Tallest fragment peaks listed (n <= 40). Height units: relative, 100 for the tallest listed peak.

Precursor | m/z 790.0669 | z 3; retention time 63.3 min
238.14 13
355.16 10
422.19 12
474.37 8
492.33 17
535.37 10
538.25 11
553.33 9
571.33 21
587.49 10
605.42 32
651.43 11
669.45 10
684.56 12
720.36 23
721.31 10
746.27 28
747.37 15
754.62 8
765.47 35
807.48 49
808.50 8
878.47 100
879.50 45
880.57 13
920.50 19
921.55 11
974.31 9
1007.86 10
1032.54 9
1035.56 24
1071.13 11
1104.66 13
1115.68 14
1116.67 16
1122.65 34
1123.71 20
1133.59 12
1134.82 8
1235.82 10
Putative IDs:
1) [+57.0215]-AVGHLDDLPGTLSDLSDLHAHK (confidence 70%)
Ion assignments: 355.16 y3; 422.19 b4; 474.37 y4-H2O; 492.33 y4; 535.37 b5; 605.42 y5; 720.36 y6; 721.31 y6+i; 746.27 y14²⁺; 765.47 b7; 807.48 y7; 808.50 y7+i; 878.47 b8; 879.50 b8+i; 920.50 y8; 921.55 y8+i; 974.31 y18²⁺; 1007.86 b19²⁺; 1032.54 b10; 1035.56 y9; 1071.13 y20²⁺; 1104.66 y10-H2O; 1122.65 y10; 1123.71 y10+i; 1133.59 b11; 1235.82 y11

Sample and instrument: Sample from Ovis aries. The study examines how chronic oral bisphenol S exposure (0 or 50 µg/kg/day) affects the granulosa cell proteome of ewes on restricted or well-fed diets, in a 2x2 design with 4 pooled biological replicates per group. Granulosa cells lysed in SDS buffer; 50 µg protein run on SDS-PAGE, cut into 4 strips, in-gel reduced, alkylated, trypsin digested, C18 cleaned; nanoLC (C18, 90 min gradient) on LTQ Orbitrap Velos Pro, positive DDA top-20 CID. Sample conditions: strain: Ile-de-France; material: granulosa cells from preovulatory follicles; fraction: gel band 4. The digest was prepared with trypsin. Spectra from LTQ Orbitrap Velos. The fragment scans are low resolution (about ±0.5 m/z).